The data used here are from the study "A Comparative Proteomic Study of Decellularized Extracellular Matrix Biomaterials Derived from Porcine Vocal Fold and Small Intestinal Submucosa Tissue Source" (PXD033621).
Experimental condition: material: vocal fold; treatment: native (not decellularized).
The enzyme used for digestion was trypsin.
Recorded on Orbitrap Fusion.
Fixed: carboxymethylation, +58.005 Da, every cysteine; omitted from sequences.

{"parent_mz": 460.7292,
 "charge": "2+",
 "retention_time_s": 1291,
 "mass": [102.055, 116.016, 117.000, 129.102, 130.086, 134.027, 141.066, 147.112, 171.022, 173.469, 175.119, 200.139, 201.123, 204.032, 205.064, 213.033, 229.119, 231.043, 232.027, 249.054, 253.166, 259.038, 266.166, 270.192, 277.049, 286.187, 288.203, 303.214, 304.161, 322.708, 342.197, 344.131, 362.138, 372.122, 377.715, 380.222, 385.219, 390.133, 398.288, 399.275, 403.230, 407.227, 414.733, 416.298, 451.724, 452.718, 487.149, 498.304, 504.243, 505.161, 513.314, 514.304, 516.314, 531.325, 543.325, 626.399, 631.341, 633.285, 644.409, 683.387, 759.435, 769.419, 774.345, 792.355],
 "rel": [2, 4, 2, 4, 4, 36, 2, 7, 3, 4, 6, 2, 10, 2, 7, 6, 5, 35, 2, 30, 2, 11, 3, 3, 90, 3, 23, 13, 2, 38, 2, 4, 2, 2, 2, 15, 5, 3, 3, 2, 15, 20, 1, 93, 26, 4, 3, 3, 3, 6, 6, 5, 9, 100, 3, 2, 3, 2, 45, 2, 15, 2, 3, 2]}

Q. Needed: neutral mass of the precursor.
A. The expression (m/z − 1.00728) × 2 evaluates to 919.444 Da.

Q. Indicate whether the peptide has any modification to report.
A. Negative.

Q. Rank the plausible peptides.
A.
1. CDIDIRK - 99%

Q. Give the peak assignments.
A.
- y1-H2O, 129.102
- y1-NH3, 130.086
- a1, 134.027
- y1, 147.112
- internal DI-CO, 201.123
- internal DI, 229.119
- a2, 249.054
- b2-H2O, 259.038
- y4^2+, 266.166
- internal IR, 270.192
- b2, 277.049
- y2-NH3, 286.187
- y2, 303.214
- y5^2+, 322.708
- a3, 362.138
- b3-H2O, 372.122
- y6^2+, 380.222
- internal DIR, 385.219
- b3, 390.133
- y3-H2O, 398.288
- y3-NH3, 399.275
- y3, 416.298
- parent-H2O^2+, 451.724
- b4-H2O, 487.149
- internal IDIR, 498.304
- b4, 505.161
- y4-H2O, 513.314
- y4-NH3, 514.304
- y4, 531.325
- y5-H2O, 626.399
- y5, 644.409
- y6, 759.435
- b6, 774.345

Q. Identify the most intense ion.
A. m/z 531.325 is due to y4, that is, the last 4 residues (DIRK), charge 1+.